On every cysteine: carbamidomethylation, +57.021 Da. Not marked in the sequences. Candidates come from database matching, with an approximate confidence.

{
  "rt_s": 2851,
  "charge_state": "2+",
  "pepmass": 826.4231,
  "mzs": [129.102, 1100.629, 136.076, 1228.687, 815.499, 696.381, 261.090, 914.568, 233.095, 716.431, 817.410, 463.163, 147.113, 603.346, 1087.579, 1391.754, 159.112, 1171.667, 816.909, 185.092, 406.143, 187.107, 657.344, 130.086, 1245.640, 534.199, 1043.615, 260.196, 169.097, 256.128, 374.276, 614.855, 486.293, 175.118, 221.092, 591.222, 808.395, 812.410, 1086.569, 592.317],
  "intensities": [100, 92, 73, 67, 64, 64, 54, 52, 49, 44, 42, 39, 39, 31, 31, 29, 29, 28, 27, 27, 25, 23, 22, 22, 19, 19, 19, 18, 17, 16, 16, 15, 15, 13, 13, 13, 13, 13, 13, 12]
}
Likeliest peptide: EMYGAGEVVLNDKVK (99%)
Modifications: none
Explained intensity: 75%
Cleavages seen: 11 of 14
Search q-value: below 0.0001
Precursor neutral mass: 1650.832 Da
Order not shown by the fragments: E1-M2, N11-D12, K13-V14
Labelled peaks: [(129.102, "y1-H2O"), (130.086, "y1-NH3"), (136.076, "immonium Y"), (147.113, "y1"), (221.092, "int YG"), (233.095, "a2"), (261.090, "b2"), (374.276, "y3"), (406.143, "b3-H2O"), (463.163, "b4-H2O"), (534.199, "b5-H2O"), (591.222, "b6-H2O"), (603.346, "y5"), (696.381, "y13²⁺"), (716.431, "y6"), (815.499, "y7"), (817.410, "precursor-H2O²⁺"), (914.568, "y8"), (1043.615, "y9"), (1100.629, "y10"), (1171.667, "y11"), (1228.687, "y12"), (1391.754, "y13")]

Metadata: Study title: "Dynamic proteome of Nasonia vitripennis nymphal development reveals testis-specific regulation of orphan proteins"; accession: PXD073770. Biological source: Nasonia vitripennis. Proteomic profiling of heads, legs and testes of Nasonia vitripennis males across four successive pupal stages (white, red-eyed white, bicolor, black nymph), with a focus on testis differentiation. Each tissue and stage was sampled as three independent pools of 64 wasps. Proteins were cut into peptides with trypsin. The peptides were measured on Q Exactive HF.